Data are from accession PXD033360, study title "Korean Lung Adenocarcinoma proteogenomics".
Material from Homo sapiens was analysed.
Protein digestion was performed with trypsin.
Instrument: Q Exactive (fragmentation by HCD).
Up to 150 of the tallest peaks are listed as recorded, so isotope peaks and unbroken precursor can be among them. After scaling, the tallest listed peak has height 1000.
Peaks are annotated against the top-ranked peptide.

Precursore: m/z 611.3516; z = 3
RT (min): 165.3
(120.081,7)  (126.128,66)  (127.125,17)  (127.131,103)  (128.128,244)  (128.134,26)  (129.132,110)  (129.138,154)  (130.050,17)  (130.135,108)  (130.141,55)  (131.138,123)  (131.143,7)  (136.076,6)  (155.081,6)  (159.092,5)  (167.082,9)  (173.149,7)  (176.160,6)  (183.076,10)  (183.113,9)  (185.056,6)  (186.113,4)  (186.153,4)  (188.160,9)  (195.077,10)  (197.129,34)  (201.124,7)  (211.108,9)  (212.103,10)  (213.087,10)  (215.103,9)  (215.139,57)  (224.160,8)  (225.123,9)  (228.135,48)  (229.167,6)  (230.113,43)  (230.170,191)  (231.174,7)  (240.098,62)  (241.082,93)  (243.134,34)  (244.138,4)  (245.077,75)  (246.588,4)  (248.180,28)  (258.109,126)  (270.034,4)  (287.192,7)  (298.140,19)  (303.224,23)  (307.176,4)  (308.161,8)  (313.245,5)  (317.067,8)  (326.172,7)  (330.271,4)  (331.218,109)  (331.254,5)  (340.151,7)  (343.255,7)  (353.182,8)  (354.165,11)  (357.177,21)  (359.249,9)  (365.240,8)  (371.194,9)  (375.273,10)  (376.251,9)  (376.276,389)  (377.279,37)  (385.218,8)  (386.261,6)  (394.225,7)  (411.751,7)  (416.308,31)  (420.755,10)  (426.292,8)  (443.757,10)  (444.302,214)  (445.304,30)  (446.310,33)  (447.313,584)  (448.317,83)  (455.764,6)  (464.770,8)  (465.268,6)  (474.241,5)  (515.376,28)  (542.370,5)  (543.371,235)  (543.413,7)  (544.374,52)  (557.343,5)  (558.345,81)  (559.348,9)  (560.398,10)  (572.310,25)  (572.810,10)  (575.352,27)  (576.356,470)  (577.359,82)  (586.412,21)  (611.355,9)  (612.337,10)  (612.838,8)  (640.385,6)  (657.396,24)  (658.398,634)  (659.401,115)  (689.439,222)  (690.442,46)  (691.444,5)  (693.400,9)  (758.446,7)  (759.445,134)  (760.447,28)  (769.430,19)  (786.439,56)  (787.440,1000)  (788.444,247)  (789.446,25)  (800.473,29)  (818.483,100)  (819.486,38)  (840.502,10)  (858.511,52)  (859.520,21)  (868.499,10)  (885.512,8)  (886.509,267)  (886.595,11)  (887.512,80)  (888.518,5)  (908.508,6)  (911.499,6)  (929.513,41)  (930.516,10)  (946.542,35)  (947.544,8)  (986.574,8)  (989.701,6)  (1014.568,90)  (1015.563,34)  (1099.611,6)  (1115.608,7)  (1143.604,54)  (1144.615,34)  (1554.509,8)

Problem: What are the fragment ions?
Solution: y1 +K(tmt) at 376.276 | y2 +A at 447.313 | y2^2+ at 224.160 | y3 +E at 576.356 | y4 +L at 689.439 | y5 +E at 818.483 | y6 +Q at 946.542 | b1 +(tmt)-T at 331.218 | b2 +L at 444.302 | b3 +V at 543.371 | b4 +D at 658.398 | b5 +E at 787.440 | b6 +V at 886.509 | b7 +Q at 1014.568 | b8 +E at 1143.604 | y1-NH3 at 359.249 | y3-H2O at 558.345 | y5-H2O at 800.473 | y6-NH3 at 929.513 | y6-H2O^2+ at 464.770 | b2-H2O at 426.292 | b4-H2O at 640.385 | b5-H2O at 769.430 | b6-H2O at 868.499 | a1 at 303.224 | a2 at 416.308 | a3 at 515.376 | a5 at 759.445 | a6 at 858.511 | a7 at 986.574 | a8 at 1115.608 | precursor^3+ at 611.355 | int. VD at 215.103 | int. EL-CO at 215.139 | int. EL-H2O at 225.123 | int. VQ at 228.135 | int. QE-CO at 230.113 | int. QE-H2O at 240.098 | int. EL at 243.134 | int. DE at 245.077 | int. QE at 258.109 | int. QEL-H2O at 353.182 | int. EVQ at 357.177 | int. QEL at 371.194 | whole tag at 230.170 | tag reporter at 126.128 | tag reporter at 127.125 | tag reporter at 127.131 | tag reporter at 128.128 | tag reporter at 128.134 | tag reporter at 129.132 | tag reporter at 129.138 | tag reporter at 130.135 | tag reporter at 130.141 | tag reporter at 131.138 | tag reporter at 131.143 | whole tag M+1 at 231.174 | int. EL M+1 at 244.138 | y1 M+1 at 377.279 | b2 M+1 at 445.304 | y2 M+1 at 448.317 | y6-H2O^2+ M+1 at 465.268 | b3 M+1 at 544.374 | y3-H2O M+1 at 559.348 | y3 M+1 at 577.359 | b4 M+1 at 659.401 | y4 M+1 at 690.442 | y4 M+2 at 691.444 | a5 M+1 at 760.447 | b5 M+1 at 788.444 | b5 M+2 at 789.446 | y5 M+1 at 819.486 | a6 M+1 at 859.520 | b6 M+1 at 887.512 | b6 M+2 at 888.518 | y6-NH3 M+1 at 930.516 | y6 M+1 at 947.544 | b7 M+1 at 1015.563 | b8 M+1 at 1144.615

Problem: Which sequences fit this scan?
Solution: (tmt)-TLVDEVQELEAK(tmt) (confident, 99%)